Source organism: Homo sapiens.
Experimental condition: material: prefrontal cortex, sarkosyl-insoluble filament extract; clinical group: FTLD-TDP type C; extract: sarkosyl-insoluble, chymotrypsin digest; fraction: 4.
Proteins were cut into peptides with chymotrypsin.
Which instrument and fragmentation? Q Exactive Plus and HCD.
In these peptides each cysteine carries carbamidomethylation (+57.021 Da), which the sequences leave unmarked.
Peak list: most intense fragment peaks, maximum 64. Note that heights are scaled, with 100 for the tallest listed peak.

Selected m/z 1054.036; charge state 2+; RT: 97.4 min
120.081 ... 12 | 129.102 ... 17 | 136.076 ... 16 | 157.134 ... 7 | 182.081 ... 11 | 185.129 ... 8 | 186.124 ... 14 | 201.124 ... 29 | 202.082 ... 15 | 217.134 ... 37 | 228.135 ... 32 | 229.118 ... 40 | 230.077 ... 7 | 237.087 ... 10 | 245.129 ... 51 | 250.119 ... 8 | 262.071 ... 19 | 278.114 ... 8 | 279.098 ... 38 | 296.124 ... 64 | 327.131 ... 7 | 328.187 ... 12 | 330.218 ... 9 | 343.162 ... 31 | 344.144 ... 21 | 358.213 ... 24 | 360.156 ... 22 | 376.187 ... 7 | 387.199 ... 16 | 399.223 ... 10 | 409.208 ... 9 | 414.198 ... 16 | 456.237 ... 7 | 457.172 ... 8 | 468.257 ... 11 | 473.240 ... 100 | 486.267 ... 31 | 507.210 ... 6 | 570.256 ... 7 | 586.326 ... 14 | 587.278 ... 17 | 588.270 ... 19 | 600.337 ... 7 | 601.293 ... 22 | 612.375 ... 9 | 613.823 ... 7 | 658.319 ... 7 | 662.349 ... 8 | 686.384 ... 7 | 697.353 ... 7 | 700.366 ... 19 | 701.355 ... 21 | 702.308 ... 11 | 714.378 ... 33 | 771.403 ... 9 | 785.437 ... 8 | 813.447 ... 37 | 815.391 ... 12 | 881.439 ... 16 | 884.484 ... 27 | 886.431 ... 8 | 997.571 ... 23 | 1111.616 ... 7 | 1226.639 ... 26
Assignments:
473.24 → internal-DPFI
296.12 → y(2)
279.10 → y(2)-NH3
813.45 → b(8)
714.38 → b(7)
343.16 → internal-IND
486.27 → b(5)
884.48 → b(9)
1226.64 → b(12)
358.21 → internal-PFI
997.57 → b(10)
360.16 → internal-DPF
601.29 → b(6)
700.37 → internal-PFIDLN
881.44 → y(7)
387.20 → b(4)
414.20 → internal-AIND
136.08 → imm Y
202.08 → b(2)
586.33 → internal-PFIDL
328.19 → internal-VDI
120.08 → imm F
182.08 → y(1)
468.26 → b(5)-H2O
399.22 → internal-DIVA
409.21 → y(3)
662.35 → b(13)^2+
278.11 → y(2)-H2O
327.13 → internal-NDP
1111.62 → b(11)
686.38 → a(7)
376.19 → internal-FID
697.35 → b(7)-NH3
613.82 → b(12)^2+
507.21 → y(4)-NH3
Ranked matches:
* NSGKVDIVAINDPFIDLNY (confident, 99%)
Explained intensity: 61% | Source protein: Glyceraldehyde-3-phosphate dehydrogenase (GAPDH, P04406) | Neutral mass: 2106.057 Da | Order not fixed by the main ion series: N1-S2, G3-K4, F14-D16